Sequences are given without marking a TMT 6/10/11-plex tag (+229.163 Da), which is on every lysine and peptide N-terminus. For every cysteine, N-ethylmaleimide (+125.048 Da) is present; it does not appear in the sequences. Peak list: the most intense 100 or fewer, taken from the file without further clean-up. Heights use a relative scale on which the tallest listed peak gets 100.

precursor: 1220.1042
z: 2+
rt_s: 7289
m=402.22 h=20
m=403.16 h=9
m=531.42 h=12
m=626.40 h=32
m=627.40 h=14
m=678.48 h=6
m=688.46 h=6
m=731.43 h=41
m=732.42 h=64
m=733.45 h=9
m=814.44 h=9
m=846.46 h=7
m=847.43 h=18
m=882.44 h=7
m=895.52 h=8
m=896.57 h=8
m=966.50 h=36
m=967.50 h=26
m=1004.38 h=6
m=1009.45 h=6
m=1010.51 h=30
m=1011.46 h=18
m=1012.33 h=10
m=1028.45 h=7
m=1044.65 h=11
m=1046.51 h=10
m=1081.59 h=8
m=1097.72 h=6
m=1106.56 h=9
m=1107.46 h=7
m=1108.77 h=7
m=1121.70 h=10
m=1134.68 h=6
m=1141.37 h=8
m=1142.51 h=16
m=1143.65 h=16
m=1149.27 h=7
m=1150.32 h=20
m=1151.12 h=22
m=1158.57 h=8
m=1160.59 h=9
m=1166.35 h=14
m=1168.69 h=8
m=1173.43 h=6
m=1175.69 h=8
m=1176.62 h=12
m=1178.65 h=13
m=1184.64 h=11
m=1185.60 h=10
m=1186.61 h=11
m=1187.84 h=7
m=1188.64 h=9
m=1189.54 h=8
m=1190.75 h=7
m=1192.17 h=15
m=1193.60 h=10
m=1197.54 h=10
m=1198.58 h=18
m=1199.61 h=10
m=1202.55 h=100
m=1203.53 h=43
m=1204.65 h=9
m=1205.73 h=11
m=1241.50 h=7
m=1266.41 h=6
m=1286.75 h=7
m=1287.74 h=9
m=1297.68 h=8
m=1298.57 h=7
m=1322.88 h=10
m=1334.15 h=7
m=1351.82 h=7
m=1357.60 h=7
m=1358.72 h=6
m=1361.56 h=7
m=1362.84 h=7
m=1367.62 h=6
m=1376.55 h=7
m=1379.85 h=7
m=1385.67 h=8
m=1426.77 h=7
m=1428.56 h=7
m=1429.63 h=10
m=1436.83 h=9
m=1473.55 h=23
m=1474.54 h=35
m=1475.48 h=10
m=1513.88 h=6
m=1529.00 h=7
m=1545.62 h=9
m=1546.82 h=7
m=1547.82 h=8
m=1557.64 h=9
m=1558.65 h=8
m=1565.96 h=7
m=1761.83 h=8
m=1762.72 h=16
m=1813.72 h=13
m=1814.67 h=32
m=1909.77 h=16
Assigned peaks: 626.40 is y6, 895.52 is y9, 966.50 is y10, 1081.59 is y11, 1297.68 is y13, 1428.56 is y14, 1557.64 is y15, 1761.83 is y17, 1004.38 is y19^2, 531.42 is b3, 678.48 is b4, 882.44 is b6, 1011.46 is b7, 1142.51 is b8, 1473.55 is b11, 1813.72 is b15, 1193.60 is y12-NH3, 627.40 is y6 M+1, 967.50 is y10 M+1, 1012.33 is b7 M+1, 1298.57 is y13 M+1, 1558.65 is y15 M+1
Candidate peptides:
- MAVFGFEMSEDAGPDGALLPR - good, 90%
Modifications: only the fixed ones
Error: +5.1 ppm
Matched intensity: 22%
Backbone bonds with an ion: 10 of 20
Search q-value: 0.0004
Protein's organism: Mus musculus
Stretches of unproven order: M1-A2, G5-F6, S9-E10, G13-D15, G16-R21

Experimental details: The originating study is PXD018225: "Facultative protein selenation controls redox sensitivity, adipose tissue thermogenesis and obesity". Organism: Mus musculus. The protein sample was treated with trypsin for digestion. MS instrument: LTQ Orbitrap Velos | fragmentation: CID. Low-resolution MS/MS; allow 0.5 m/z on fragment masses.